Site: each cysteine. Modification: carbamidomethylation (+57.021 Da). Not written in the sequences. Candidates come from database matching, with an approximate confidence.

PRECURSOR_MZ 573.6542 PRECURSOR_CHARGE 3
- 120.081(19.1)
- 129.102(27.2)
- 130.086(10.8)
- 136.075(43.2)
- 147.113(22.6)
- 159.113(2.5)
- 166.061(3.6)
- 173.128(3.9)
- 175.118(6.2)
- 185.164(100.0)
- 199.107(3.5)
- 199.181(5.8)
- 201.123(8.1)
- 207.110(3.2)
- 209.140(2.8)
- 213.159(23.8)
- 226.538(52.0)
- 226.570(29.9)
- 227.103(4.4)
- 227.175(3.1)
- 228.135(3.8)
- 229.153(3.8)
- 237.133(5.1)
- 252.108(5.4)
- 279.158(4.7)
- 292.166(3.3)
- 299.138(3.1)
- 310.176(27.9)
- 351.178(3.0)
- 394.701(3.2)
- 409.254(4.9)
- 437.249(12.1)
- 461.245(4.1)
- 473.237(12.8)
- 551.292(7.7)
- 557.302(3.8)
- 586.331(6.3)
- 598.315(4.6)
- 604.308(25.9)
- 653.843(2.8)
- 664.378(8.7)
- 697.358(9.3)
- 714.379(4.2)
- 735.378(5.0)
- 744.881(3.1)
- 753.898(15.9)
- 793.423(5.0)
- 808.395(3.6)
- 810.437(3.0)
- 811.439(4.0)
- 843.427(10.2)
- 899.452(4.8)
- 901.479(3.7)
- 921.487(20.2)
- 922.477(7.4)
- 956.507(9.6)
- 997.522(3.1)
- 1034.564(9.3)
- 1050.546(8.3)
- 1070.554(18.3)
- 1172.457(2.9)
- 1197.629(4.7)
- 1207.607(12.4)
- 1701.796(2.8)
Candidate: VILSVHNIEQLYYK
Match probability: 99%
PTMs: none; Chemical formula: C81H127N19O22; Theoretical neutral mass: 1717.9403 Da; Mass error: +0.3 ppm; Matched intensity: 63%; Bonds covered: 13 of 13; Source protein: Uncharacterized protein (CBS1_08515, A0ABX5QTA2); Precursor neutral mass: 1717.941 Da; Residues whose order the peaks leave open: none
Interpreted peaks: 129.10 (y1-18); 130.09 (y1-17); 136.08 (Imm-Y); 147.11 (y1); 173.13 (internal LS-28); 185.16 (a2); 199.18 (internal IL-28); 201.12 (internal LS); 209.14 (internal VH-28); 213.16 (b2); 227.18 (internal IL); 228.14 (internal NI); 237.13 (internal VH); 252.11 (internal HN); 292.17 (y2-18); 310.18 (y2); 351.18 (internal VHN); 437.25 (internal LSVH); 473.24 (y3); 586.33 (y4); 604.31 (y9^2+); 653.84 (y10^2+); 697.36 (y11^2+); 714.38 (y5); 753.90 (y12^2+); 810.44 (y13^2+); 843.43 (y6); 956.51 (y7); 1070.55 (y8); 1207.61 (y9)

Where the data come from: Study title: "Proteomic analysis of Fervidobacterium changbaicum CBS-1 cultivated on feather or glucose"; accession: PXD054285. The sample under study is from Fervidobacterium changbaicum. Experimental condition: strain: CBS-1; genome: CP026721. Enzyme used for proteolysis: trypsin. Spectra were acquired on Orbitrap Exploris 480.